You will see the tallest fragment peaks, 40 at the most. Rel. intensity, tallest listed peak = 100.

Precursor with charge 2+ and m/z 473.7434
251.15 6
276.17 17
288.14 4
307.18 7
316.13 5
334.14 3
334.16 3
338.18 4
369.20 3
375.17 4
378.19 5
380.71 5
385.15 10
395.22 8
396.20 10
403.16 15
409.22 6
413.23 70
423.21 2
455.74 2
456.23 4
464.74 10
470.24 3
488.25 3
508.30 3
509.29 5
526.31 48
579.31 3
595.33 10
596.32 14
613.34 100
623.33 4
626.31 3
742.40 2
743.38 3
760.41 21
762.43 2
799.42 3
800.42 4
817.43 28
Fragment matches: y2 +TR at 276.17 | y3 +H at 413.23 | y4 +I at 526.31 | y5 +S at 613.34 | y5++ at 307.18 | y6 +F at 760.41 | y6++ at 380.71 | y7 +G at 817.43 | y7++ at 409.22 | b3 +EGF at 334.14 | y3-H2O at 395.22 | y3-NH3 at 396.20 | y4-H2O at 508.30 | y4-NH3 at 509.29 | y5-H2O at 595.33 | y5-NH3 at 596.32 | y6-H2O at 742.40 | y6-NH3 at 743.38 | y7-H2O at 799.42 | y7-NH3 at 800.42 | b3-H2O at 316.13 | b4-H2O at 403.16 | prec-H2O++ at 464.74 | internal IH at 251.15 | internal SIH at 338.18
First choice: EGFSIHTR, 99%
Chemical formula: C41H63N13O13; Calculated mass: 945.4668 Da; Precursor error: +5.7 ppm; Matched intensity: 88%; Bonds covered: 6 of 7; From protein: Proteasome subunit beta type-1 (PSMB1, P20618); Location: 59-66; Specificity: one end was not made by the enzyme; Order not fixed by the main ion series: T7-R8

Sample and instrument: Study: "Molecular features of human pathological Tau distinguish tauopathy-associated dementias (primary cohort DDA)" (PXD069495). Biological source: Homo sapiens. Experimental condition: material: cerebral cortex; clinical group: chronic traumatic encephalopathy; extract: sarkosyl-insoluble fraction. Protein cleavage by trypsin. The instrument in this experiment was timsTOF Pro.